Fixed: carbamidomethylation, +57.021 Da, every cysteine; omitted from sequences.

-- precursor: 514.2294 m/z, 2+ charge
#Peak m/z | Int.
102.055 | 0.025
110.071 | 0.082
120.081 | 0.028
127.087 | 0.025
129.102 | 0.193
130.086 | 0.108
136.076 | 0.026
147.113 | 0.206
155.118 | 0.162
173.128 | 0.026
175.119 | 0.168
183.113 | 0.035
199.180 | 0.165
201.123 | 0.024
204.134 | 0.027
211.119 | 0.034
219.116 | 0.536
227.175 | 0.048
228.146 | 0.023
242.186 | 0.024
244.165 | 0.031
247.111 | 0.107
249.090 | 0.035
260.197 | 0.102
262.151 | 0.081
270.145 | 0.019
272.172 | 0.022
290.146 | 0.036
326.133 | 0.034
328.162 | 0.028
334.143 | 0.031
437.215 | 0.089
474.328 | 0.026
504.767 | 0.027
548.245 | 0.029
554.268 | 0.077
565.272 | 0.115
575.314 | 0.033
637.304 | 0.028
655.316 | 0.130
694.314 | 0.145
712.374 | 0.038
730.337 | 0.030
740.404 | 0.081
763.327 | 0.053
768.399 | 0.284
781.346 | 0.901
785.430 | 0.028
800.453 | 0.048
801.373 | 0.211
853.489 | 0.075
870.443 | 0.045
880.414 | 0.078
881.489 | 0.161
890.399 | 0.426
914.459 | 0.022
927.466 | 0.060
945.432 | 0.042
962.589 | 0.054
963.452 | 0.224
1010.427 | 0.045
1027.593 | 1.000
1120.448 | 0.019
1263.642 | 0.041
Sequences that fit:
1) M[Oxidation]VSEQFDR (0.99)
Modifications: oxidation on M1; Chemical formula: C42H66N12O16S; Error: +0.2 ppm; Matched intensity: 33%; Bonds covered: 7 of 7; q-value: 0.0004; Measured neutral mass: 1026.444 Da; Order taken from the database: none
Assigned peaks: 102.055 imm E; 120.081 imm F; 175.119 y1; 183.113 b2-64; 219.116 a2; 247.111 b2; 270.145 b3-64; 290.146 y2; 334.143 b3; 437.215 y3; 548.245 y4-17; 565.272 y4; 694.314 y5; 781.346 y6; 880.414 y7

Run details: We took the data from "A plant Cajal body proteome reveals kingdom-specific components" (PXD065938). Origin (species): Nicotiana benthamiana. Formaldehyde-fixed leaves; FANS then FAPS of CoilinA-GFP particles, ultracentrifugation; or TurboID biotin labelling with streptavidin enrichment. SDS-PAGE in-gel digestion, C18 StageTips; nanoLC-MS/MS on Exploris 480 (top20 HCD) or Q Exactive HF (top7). The sample: material: leaf nuclear fractions and isolated Cajal bodies; extract: fluorescence-activated sorted nuclei and particles, crosslink reversed; method: label-free, Orbitrap Exploris 480, top20 HCD; pooled peak list. Digestion enzyme: trypsin. Fragments with a clear isotope pattern were recalculated as singly charged ions.